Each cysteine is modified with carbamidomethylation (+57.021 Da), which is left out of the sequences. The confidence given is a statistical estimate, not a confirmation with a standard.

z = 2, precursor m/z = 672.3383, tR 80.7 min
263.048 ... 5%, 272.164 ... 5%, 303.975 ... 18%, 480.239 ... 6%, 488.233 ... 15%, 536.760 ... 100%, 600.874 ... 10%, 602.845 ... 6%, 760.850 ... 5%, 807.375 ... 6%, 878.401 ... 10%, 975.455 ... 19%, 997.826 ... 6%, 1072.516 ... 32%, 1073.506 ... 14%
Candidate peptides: {"SAIPPAVDEWMK": "90%"}
Mods: none | Molecular formula: C61H94N14O18S | Protein: MICOS complex subunit MIC13 (micos13, Q1LUK1) | Protein positions: 46-57 | Order not fixed by the main ion series: S1-I3, V7-K12
Fragment matches:
- b3+, 272.16
- y8++, 488.23
- y9++, 536.76
- y6+, 807.38
- y7+, 878.40
- y8+, 975.46
- y9+, 1072.52

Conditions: Biological source: Danio rerio. Sample conditions: material: photoreceptor outer segments (retina); genotype: wild type sibling; time: adult, 5 months; extract: sucrose gradient enriched outer segments. The protease used was trypsin. Instrument: Q Exactive HF, HCD.